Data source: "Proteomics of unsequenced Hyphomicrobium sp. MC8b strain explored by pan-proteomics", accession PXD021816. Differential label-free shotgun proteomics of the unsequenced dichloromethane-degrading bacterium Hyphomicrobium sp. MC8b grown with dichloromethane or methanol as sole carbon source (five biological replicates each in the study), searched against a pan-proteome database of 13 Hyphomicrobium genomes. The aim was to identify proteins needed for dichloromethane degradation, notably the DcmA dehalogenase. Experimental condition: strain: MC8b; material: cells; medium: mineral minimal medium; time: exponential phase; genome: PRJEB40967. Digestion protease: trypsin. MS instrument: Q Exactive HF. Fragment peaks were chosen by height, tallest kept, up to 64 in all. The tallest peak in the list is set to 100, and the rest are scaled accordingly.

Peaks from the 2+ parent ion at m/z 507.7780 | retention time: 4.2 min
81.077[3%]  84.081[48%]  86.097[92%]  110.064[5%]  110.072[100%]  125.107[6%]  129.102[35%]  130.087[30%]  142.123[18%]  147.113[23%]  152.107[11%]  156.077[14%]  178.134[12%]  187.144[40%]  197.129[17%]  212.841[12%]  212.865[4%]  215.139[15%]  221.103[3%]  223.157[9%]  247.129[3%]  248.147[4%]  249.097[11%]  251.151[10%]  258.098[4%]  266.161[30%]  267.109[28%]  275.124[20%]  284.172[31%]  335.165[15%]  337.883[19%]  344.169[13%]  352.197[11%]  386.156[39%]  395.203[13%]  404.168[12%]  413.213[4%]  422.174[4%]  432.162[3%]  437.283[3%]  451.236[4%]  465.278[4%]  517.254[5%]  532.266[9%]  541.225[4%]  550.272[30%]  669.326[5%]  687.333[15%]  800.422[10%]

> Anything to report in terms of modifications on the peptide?
Negative.

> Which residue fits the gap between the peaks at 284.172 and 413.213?
Between the peaks lies a gap of 129.041, matching glutamate (E), for which the residue mass is 129.043.

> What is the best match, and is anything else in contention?
- LTLHHEHK (99%)

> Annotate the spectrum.
84.081: Imm-K-NH3
86.097: Imm-L/I
110.072: Imm-H
129.102: y1-H2O
130.087: y1-NH3
147.113: y1
187.144: a2
197.129: b2-H2O
215.139: b2
223.157: LH-CO internal
247.129: HH-CO internal
249.097: HE-H2O internal
251.151: LH internal
266.161: y2-H2O
267.109: HE internal
275.124: HH internal
284.172: y2
335.165: y5-H2O 2+
344.169: y5 2+
352.197: TLH internal
386.156: HHE-H2O internal
395.203: y3-H2O
404.168: HHE internal
413.213: y3
451.236: y7 2+
465.278: b4
517.254: LHHE internal
532.266: y4-H2O
541.225: HHEH internal
550.272: y4
669.326: y5-H2O
687.333: y5
800.422: y6